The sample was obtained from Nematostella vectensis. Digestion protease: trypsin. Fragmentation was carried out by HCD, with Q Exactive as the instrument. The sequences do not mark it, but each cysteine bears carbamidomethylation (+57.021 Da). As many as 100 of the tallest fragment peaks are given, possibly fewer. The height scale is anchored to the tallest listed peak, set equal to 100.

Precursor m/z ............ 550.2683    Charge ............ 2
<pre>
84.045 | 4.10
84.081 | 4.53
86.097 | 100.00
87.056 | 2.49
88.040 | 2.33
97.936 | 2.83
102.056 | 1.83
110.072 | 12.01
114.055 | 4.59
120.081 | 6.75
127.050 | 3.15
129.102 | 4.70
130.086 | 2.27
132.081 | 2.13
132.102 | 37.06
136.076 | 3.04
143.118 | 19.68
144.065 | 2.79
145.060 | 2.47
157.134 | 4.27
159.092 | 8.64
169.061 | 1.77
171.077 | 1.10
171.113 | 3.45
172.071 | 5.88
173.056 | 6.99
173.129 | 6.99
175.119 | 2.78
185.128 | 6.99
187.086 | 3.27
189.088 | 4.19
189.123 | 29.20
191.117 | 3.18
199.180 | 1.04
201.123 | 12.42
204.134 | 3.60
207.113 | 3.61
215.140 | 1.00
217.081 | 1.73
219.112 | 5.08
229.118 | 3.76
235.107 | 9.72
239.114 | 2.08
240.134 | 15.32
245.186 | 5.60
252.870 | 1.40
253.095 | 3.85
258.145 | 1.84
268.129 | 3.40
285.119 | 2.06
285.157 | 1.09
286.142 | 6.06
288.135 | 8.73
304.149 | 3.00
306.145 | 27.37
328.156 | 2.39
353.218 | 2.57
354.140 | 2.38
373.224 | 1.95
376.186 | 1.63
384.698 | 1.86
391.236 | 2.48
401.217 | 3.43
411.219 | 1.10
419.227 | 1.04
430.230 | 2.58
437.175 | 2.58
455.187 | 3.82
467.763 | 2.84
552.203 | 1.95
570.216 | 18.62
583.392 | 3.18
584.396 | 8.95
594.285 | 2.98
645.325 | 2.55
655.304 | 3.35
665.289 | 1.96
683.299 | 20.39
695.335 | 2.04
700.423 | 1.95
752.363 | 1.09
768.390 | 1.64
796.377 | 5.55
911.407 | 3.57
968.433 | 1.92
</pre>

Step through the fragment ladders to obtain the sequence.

The neutral mass of the precursor (m/z 550.2683, 2+) is 1098.522 Da.

y fragments, read from the C-terminus, starting with one water and one proton (19.018):
y1 132.102: +113.084 = L/I
y2 189.123: +57.021 = G
y3 304.149: +115.026 = D
Final y -> MH+: 795.38 = an open gap

b ladder as read from the N-terminus, with a proton (1.007) as the base:
b2 217.081: +216.074 = a gap, perhaps D + T, or E + S
b4 455.187: +238.106 = a gap, perhaps H + T
b5 570.216: +115.029 = D
b6 683.299: +113.083 = L/I
b7 796.377: +113.078 = L/I
b8 911.407: +115.030 = D
b9 968.433: +57.026 = G
From the last b ion to the whole peptide (MH+, less water): 113.09 = L/I

Putting the steps together: [gap 216.074][gap 238.106]DLLDGL. This is not a full sequence. I and L are not distinguished.

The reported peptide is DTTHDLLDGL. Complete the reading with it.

DT accounts for the 216.074 gap (calc. 216.075).
TH accounts for the 238.106 gap (calc. 238.107).
The peptide's calculated mass is 1098.519 Da.

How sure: 99%
Explained peaks:
132.102	y1 +L
189.123	y2 +G
304.149	y3 +D
217.081	b2 +DT
455.187	b4 +TH
570.216	b5 +D
683.299	b6 +L
796.377	b7 +L
911.407	b8 +D
968.433	b9 +G
171.113	y2-H2O
286.142	y3-H2O
437.175	b4-H2O
552.203	b5-H2O
665.289	b6-H2O
88.040	a1
189.088	a2
655.304	a6
768.390	a7
145.060	int DG-CO
173.056	int DG
201.123	int DL-CO
229.118	int DL
239.114	int TH
253.095	int HD
354.140	int THD
86.097	imm L/I
110.072	imm H